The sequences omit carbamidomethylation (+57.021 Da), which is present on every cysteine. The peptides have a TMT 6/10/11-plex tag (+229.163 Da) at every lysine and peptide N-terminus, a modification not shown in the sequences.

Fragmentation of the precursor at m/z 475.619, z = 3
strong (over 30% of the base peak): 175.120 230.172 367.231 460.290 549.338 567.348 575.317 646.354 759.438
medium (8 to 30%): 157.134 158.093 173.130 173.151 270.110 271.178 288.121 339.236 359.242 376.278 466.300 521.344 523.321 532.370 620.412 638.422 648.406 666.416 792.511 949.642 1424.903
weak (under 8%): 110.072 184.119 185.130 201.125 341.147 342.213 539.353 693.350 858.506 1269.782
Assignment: HVTVLADTAIR
How sure: 0.99
Not ruled out: none
Modifications: only the fixed ones; Bond coverage: 9 of 10; Protein match: ATP synthase epsilon chain (atpC, Q0K5M8); Protein positions: 75-85; Precursor neutral mass: 1423.835 Da
Interpreted peaks: 110.072 (imm. H) | 157.134 (LA-CO internal) | 158.093 (y1-NH3) | 173.130 (VT-CO internal) | 175.120 (y1) | 184.119 (b1^2+) | 185.130 (LA internal) | 201.125 (VT internal) | 230.172 (cleaved tag) | 270.110 (ADT-H2O internal) | 271.178 (y2-NH3) | 288.121 (ADT internal) | 339.236 (a1) | 342.213 (y3-NH3) | 359.242 (y3) | 367.231 (b1) | 460.290 (y4) | 466.300 (b2) | 539.353 (a3) | 549.338 (b3-H2O) | 567.348 (b3) | 575.317 (y5) | 638.422 (a4) | 646.354 (y6) | 648.406 (b4-H2O) | 666.416 (b4) | 759.438 (y7) | 858.506 (y8)

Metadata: The sample is from Cupriavidus necator H16. Digested with trypsin. The instrument used was Q Exactive. The software merged each recognised isotope cluster into one peak at charge 1.